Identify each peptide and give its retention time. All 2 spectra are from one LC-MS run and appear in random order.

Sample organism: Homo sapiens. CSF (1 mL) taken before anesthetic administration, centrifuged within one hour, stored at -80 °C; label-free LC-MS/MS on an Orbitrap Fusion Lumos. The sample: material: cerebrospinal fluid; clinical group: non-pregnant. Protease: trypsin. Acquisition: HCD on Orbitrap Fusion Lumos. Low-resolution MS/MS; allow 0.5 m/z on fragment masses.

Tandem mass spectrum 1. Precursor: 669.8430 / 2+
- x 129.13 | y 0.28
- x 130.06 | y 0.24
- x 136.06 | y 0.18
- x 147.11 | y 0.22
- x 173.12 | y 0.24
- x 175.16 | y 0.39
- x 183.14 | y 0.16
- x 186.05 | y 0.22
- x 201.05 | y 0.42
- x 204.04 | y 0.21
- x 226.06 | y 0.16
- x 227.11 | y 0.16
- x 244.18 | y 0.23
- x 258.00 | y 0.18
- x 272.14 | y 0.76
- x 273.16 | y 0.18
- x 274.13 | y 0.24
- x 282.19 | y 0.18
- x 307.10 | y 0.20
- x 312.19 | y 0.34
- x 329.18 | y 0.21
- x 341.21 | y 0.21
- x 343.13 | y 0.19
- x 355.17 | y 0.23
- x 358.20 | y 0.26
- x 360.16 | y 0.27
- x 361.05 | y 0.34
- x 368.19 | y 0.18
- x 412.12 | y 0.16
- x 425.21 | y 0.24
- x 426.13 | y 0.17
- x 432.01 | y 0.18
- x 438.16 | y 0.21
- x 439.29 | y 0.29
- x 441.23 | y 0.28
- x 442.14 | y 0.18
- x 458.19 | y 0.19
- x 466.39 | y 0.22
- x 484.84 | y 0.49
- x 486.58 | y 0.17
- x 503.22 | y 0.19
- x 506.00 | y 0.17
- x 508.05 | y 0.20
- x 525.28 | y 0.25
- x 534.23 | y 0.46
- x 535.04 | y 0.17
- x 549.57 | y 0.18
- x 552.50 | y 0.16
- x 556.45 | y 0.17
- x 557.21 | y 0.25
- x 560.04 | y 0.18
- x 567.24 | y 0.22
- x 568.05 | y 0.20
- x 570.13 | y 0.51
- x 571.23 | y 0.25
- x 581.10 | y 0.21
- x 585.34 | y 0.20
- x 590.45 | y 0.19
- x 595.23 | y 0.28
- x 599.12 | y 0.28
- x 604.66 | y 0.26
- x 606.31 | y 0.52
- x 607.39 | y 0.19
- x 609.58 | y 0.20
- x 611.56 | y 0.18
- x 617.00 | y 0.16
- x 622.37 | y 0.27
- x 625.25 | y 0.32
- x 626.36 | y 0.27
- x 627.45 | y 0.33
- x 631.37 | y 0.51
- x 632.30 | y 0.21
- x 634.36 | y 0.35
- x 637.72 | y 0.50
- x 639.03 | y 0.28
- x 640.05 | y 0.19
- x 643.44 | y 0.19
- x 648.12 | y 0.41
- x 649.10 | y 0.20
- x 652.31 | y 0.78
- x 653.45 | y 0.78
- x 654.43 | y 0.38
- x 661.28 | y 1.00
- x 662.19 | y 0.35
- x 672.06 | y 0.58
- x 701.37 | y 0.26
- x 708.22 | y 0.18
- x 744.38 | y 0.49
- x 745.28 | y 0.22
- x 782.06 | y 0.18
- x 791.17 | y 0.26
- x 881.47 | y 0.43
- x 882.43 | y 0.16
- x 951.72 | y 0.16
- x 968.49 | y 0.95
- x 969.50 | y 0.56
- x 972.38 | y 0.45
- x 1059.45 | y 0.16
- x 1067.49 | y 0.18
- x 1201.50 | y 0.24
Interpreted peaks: a2 (173.12), y1 (175.16), b2-H2O (183.14), b2 (201.05), a3 (244.18), y2 or b3 (272.14), y3 (329.18), a4 (343.13), y8++ or b5-NH3 (441.23), b5 (458.19), y9++ (484.84), y5 (503.22), y10++ or b11++ (534.23), y11++ (570.13), b6 (595.23), y6 (631.37), y6 M+1 (632.30), y12++ (634.36), y7 (744.38), y7 M+1 (745.28), y8 (881.47), y8 M+1 (882.43), y9 (968.49), y9 M+1 (969.50), b11 or y10 (1067.49)
Best candidate: AEAVSHIQSSGPR, high
Recorded at 8.5 min

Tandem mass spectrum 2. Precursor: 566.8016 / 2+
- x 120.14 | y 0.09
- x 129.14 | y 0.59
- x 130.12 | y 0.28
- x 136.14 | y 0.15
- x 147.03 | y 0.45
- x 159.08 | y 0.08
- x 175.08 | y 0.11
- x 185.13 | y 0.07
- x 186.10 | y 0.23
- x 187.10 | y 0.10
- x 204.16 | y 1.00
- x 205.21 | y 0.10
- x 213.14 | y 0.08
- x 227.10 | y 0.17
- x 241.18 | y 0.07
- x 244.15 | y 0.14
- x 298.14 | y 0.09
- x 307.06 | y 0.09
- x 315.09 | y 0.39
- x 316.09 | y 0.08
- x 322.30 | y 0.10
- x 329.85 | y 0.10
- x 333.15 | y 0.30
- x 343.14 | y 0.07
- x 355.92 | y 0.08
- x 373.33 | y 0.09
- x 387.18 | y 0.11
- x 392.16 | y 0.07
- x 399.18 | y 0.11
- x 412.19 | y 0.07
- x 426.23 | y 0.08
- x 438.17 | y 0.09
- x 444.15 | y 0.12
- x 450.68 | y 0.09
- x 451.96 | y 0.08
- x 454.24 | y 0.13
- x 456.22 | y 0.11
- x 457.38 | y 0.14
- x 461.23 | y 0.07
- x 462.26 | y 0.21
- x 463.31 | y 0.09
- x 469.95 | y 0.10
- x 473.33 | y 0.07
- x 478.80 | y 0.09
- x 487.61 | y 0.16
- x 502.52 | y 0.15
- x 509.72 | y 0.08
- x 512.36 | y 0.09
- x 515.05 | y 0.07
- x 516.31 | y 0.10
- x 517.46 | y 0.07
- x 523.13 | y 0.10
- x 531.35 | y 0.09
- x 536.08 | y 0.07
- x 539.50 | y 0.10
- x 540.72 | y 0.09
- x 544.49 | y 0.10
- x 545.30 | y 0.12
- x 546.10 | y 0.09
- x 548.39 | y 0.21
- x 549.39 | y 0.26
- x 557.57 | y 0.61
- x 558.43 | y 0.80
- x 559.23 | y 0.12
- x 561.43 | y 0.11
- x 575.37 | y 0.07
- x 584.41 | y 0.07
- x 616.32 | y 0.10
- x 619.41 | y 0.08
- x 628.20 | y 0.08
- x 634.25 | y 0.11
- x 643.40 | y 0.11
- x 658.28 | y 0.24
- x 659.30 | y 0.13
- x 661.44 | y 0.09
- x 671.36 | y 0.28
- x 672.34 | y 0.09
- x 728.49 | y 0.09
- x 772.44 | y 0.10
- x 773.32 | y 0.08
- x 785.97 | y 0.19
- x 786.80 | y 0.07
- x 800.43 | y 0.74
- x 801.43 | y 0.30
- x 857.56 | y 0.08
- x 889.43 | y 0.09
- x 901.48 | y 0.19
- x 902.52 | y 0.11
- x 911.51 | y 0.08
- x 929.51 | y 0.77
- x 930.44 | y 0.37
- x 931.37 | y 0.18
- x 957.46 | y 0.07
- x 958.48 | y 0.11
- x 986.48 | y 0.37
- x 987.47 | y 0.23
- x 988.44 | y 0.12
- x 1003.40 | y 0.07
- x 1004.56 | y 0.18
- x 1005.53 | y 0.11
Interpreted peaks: y1-H2O (129.14), y1 (147.03), y2-H2O (186.10), y2 (204.16), b2-NH3 (227.10), b2 (244.15), a3 (315.09), y3 (333.15), b3 (343.14), b4 (457.38), y4 (462.26), parent-H2O++ (557.57), y5 (575.37), b6 (671.36), b6 M+1 (672.34), b7 (800.43), b7 M+1 (801.43), y8 (889.43), b8-H2O (911.51), b8 (929.51), b8 M+1 (930.44), b9 (986.48), b9 M+1 (987.47)
Best candidate: SRVNTLEEGK, high
Recorded at 6.6 min